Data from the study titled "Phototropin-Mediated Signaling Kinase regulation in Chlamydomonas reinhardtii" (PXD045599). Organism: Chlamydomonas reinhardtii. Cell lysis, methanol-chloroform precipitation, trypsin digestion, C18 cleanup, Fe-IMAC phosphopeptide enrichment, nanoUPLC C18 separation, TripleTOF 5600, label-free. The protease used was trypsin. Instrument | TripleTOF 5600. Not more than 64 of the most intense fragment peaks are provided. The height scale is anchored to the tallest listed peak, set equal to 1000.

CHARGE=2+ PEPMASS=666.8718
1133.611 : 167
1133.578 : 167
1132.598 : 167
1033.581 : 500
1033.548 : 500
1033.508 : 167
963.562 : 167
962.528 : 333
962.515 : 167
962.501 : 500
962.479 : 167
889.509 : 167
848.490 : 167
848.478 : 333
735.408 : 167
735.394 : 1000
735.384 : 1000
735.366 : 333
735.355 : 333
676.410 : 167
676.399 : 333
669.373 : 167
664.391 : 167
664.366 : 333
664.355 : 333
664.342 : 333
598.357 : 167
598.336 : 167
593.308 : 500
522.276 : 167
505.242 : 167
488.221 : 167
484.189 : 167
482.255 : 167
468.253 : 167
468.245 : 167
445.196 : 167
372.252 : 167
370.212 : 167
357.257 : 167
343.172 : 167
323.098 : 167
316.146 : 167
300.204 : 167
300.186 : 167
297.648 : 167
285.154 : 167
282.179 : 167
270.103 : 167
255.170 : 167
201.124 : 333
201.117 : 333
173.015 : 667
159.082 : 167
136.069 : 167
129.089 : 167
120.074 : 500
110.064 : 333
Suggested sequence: SLVANLAAANNFK 0.99
Mods: none; Theoretical neutral mass: 1331.7197 Da; Error: +7.0 ppm; Matched intensity: 32%; Backbone bonds with an ion: 8 of 12; From protein: Adenosine kinase (CHLRE_03g204601v5, A0A2K3DZ72); Residues: 47-59; Organism: Chlamydomonas reinhardtii; Residues whose order the peaks leave open: S1-L2, N10-K13
Assigned peaks:
m/z 522.28: y4
m/z 593.31: y5
m/z 664.34: y6
m/z 735.38: y7
m/z 848.48: y8
m/z 962.50: y9
m/z 1033.55: y10
m/z 1132.60: y11
m/z 201.12: b2
m/z 598.36: b6
m/z 505.24: y4-17
m/z 282.18: b3-18
m/z 468.25: b5-17
m/z 370.21: internal-ANLA
m/z 1133.61: y11 iso1